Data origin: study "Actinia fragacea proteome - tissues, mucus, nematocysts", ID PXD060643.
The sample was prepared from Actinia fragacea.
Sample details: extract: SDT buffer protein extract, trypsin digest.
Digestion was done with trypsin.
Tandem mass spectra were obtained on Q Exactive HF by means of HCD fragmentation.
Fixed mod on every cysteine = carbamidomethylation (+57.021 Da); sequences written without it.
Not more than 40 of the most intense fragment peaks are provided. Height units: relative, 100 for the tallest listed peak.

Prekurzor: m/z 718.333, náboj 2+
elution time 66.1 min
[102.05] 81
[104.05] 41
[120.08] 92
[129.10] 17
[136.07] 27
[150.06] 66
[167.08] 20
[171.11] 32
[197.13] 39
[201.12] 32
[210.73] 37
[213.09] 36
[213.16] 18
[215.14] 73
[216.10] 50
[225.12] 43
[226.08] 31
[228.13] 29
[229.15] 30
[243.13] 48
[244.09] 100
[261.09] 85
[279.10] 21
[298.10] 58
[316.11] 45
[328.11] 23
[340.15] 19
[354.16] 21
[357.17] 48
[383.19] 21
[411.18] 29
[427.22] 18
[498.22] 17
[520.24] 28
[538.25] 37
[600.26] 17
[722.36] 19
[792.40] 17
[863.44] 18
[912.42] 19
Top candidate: ELETTLNELNEM, probability 0.65
Ions assigned: 150.06 = y1+ | 279.10 = y2+ | 243.13 = b2+ | 261.09 = y2-H2O+ | 225.12 = b2-H2O+ | 354.16 = b3-H2O+ | 912.42 = b8-H2O+ | 102.05 = a1+ | 215.14 = a2+ | 357.17 = int. LNE | 104.05 = imm M